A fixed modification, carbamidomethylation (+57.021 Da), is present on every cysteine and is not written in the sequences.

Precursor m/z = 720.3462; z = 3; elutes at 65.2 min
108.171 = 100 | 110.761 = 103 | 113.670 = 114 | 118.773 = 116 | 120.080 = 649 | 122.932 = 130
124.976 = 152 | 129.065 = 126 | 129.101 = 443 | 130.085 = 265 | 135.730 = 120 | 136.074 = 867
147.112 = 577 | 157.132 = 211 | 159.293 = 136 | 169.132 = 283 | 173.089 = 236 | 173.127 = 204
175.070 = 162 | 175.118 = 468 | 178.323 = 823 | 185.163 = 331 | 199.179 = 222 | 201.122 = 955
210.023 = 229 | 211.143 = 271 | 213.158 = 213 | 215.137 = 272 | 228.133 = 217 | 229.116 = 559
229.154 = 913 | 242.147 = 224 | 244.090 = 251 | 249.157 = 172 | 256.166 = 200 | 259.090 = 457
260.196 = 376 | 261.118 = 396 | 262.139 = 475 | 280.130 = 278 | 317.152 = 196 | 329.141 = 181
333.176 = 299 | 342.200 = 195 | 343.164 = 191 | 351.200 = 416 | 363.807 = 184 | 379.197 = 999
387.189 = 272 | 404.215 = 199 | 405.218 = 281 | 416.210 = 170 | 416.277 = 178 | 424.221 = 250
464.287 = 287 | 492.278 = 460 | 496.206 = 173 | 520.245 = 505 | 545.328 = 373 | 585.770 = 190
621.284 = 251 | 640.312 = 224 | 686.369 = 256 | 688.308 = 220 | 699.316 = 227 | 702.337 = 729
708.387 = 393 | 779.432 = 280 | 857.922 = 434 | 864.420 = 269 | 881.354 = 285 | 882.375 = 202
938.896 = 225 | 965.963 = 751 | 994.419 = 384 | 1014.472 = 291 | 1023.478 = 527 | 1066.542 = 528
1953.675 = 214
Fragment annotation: {"a(2)": 201.122, "immonium Y": 136.074, "y(18)++": 965.963, "y(1)": 147.112, "b(2)": 229.116, "y(10)": 1066.542, "y(19)++": 1023.478, "y(1)-H2O": 129.101, "y(16)++": 857.922, "y(6)": 708.387, "b(9)": 994.419, "y(2)": 260.196, "y(5)": 545.328, "y(19)-H2O++": 1014.472, "b(8)": 881.354, "y(7)": 779.432, "internal VGTE": 387.189, "y(1)-NH3": 130.085}
First choice: LDTDDDLAIVGTEAYEGVIK with a sodium ion in place of a proton (+21.982 Da); the site is not settled - good, 90%

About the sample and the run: Organism(s): Methanococcus maripaludis. The sample: material: Strep-Tactin affinity-purified protein complexes. Digest: trypsin. These spectra were measured on Orbitrap Fusion Lumos.